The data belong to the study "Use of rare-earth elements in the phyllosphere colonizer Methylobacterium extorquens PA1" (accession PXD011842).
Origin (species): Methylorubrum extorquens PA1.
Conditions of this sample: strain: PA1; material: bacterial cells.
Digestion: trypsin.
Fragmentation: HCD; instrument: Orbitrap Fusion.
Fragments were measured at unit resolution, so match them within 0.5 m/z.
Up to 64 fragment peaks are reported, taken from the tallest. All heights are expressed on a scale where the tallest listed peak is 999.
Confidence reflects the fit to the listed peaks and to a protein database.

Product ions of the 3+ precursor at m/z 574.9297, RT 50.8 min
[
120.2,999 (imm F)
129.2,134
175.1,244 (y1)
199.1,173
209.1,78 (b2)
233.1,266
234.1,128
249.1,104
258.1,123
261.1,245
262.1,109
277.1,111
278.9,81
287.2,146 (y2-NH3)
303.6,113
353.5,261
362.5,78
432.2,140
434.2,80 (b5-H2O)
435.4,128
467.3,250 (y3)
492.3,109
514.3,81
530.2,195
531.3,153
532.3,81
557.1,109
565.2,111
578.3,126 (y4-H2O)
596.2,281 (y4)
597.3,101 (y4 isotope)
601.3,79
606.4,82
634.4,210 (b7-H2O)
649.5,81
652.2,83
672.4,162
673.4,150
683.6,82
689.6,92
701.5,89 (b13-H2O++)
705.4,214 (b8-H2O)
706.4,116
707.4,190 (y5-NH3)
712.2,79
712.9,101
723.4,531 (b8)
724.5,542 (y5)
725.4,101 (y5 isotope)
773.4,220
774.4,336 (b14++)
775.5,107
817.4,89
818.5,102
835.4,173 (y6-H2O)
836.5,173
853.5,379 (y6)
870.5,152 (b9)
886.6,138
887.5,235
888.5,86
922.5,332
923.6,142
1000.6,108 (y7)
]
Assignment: AHGADLSAFEQEYER
Probability correct: 99%
Other possibilities: none in contention
Monoisotopic mass: 1721.7645 Da | Precursor mass error: +1.6 ppm | Share of listed intensity explained: 48% | Bonds covered: 7 of 14 | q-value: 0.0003 | Source protein: Glycosyl transferase family 1 (BK022_06615, A0A1S1P7L8) | Species: Methylorubrum extorquens | Precursor neutral mass: 1721.767 Da | Residues the ladder does not order: A1-H2, G3-A8, Y13-E14